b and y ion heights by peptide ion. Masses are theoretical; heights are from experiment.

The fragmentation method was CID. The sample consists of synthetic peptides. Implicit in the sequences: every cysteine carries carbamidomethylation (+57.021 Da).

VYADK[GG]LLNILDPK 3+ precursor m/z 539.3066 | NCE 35
236.642|3 (y4++);244.166|54 (y2)
263.139|16 (b2);293.184|2 (y5++)
334.176|3 (b3);350.205|4 (y6++)
359.193|13 (y3);402.716|4 (b6++)
406.747|6 (y7++);449.203|7 (b4)
459.258|18 (b7++);463.289|3 (y8++)
472.277|30 (y4);516.280|8 (b8++)
572.822|29 (b9++);584.358|6 (y9++)
585.361|12 (y5);629.364|14 (b10++)
641.872|12 (y10++);677.390|57 (y11++)
686.877|100 (b11++);691.341|6 (b5)
699.404|37 (y6);735.404|2 (b12++)
758.922|19 (y12++);804.425|12 (b6)
812.488|4 (y7);917.509|13 (b7)
925.572|1 (y8);1031.552|5 (b8)

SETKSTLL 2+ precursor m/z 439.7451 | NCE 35
132.102|14 (y1);217.082|43 (b2)
245.186|7 (y2);318.130|7 (b3)
374.198|30 (b7++);433.266|5 (y4)
561.361|9 (y5);634.304|7 (b6)
662.408|100 (y6);747.388|68 (b7)

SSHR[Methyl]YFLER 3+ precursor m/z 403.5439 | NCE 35
175.119|10 (y1);241.627|4 (b4++)
282.661|1 (y4++);304.162|5 (y2)
312.130|2 (b3);323.159|8 (b5++)
364.192|2 (y5++);396.693|15 (b6++)
417.246|16 (y3);449.251|24 (y6++)
453.235|4 (b7++);482.247|2 (b4)
517.780|100 (y7++);561.296|9 (y8++)
564.314|8 (y4);645.310|1 (b5)
727.377|4 (y5)

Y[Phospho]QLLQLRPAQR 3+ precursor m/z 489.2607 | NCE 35
175.119|2 (y1);236.137|2 (y4++)
314.188|7 (y5++);370.730|12 (y6++)
372.096|36 (b2);374.215|1 (y3)
434.759|31 (y7++);471.267|25 (y4)
485.180|2 (b3);498.257|4 (b7++)
547.843|100 (y9++);598.264|5 (b4)
611.873|2 (y10++);726.322|2 (b5)

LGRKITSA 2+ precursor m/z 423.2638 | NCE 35
171.113|4 (b2);177.087|31 (y2)
260.160|4 (y5++);278.135|13 (y3)
327.214|7 (b3);335.224|49 (b6++)
338.211|9 (y6++);366.722|18 (y7++)
378.740|100 (b7++);391.219|16 (y4)
455.309|16 (b4);519.314|4 (y5)
568.393|53 (b5);669.441|31 (b6)
732.436|7 (y7)

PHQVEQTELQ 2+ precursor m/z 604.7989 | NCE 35
235.119|5 (b2);260.160|24 (y2)
363.178|5 (b3);389.203|3 (y3)
462.246|16 (b4);475.222|32 (b8++)
490.251|21 (y4);531.764|32 (b9++)
591.289|16 (b5);618.309|9 (y5)
719.347|37 (b6);747.352|9 (y6)
820.395|16 (b7);846.420|2 (y7)
949.437|58 (b8);974.479|3 (y8)
1062.521|100 (b9)

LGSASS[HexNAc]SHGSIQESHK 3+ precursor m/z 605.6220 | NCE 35
186.106|11 (y3++);258.145|1 (b3)
329.182|1 (b4);371.204|2 (y3)
443.225|1 (y8++);500.246|3 (y4)
511.754|1 (y9++);537.739|100 (b10++)
555.270|6 (y10++);594.281|22 (b11++)
628.305|2 (y5);700.326|6 (y11++)
706.325|2 (b6);722.831|3 (b13++)
741.389|2 (y6);743.842|10 (y12++)
779.361|5 (y13++);822.877|18 (y14++)
834.877|2 (b15++);851.387|13 (y15++)

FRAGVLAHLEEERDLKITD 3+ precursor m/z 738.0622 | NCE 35
235.092|3 (y2);348.177|1 (y3)
426.746|25 (b8++);430.745|3 (y7++)
476.271|3 (y4);483.288|13 (b9++)
495.267|4 (y8++);531.304|1 (b5)
547.809|9 (b10++);589.356|13 (y5)
612.330|10 (b11++);624.309|6 (y10++)
644.388|6 (b6);676.852|10 (b12++)
680.851|12 (y11++);704.383|4 (y6)
715.425|19 (b7);749.381|3 (y12++)
754.902|1 (b13++);784.899|1 (y13++)
812.416|68 (b14++);852.484|6 (b8)
860.484|7 (y7);868.958|34 (b15++)
890.976|3 (y15++);919.486|3 (y16++)
933.005|100 (b16++);955.005|3 (y17++)
965.568|3 (b9);989.526|22 (y8)
1033.055|3 (y18++);1040.071|1 (b18++)
1094.611|1 (b10);1118.569|4 (y9)
1223.653|4 (b11);1247.611|6 (y10)
1360.695|3 (y11)

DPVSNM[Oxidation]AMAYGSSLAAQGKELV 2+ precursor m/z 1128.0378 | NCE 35
399.187|2 (b4);488.308|5 (y4)
513.230|2 (b5);545.329|21 (y5)
551.809|4 (y11++);580.320|4 (y12++)
660.266|8 (b6);673.388|10 (y6)
697.370|2 (y14++);731.303|12 (b7)
744.425|33 (y7);762.890|5 (y15++)
798.409|7 (y16++);815.462|29 (y8)
862.343|20 (b8);871.926|4 (y17++)
928.546|15 (y9);933.380|30 (b9)
948.435|6 (b19++);972.464|22 (y19++)
1012.956|30 (b20++);1015.578|23 (y10)
1021.998|10 (y20++);1069.498|100 (b21++)
1070.524|67 (y21++);1096.444|81 (b10)
1102.610|10 (y11);1153.465|8 (b11)
1159.632|53 (y12);1240.497|9 (b12)
1322.695|36 (y13);1327.529|2 (b13)
1393.732|30 (y14);1440.613|11 (b14)
1511.651|22 (b15);1524.773|14 (y15)
1582.688|14 (b16);1595.810|9 (y16)
1710.746|11 (b17);1742.845|4 (y17)
1856.888|4 (y18);1943.920|4 (y19)